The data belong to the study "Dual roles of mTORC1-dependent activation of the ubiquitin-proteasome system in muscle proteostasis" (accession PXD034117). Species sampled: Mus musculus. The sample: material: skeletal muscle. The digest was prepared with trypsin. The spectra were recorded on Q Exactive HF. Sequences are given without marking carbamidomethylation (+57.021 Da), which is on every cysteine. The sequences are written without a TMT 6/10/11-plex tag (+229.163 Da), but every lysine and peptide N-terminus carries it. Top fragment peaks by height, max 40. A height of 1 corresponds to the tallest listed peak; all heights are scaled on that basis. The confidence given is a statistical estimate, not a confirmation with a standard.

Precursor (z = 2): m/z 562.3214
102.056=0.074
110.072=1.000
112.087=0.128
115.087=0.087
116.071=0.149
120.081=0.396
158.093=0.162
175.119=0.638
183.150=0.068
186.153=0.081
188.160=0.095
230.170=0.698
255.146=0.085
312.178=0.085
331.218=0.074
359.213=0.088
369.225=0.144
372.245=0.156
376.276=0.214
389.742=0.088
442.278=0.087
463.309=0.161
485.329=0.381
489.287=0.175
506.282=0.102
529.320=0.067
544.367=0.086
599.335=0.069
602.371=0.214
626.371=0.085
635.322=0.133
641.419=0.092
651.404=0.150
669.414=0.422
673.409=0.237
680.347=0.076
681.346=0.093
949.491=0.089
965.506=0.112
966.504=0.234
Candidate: TGTLAFER
Confidence: 99%
Modified residues: only the fixed ones | Formula: C47[13C]4H83N12[15N]O15 | Matched intensity: 37% | Backbone bonds with an ion: 5 of 7 | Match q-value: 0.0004 | Taxon: Mus musculus | Observed mass: 1122.628 Da | Order not shown by the fragments: G2-T3, F6-E7
Peak annotations: imm E at 102.06 | imm R-NH3 at 112.09 | imm F at 120.08 | y1-NH3 at 158.09 | y1 at 175.12 | tag ion at 230.17 | b1 at 331.22 | b3 at 489.29 | b4 at 602.37 | b5 at 673.41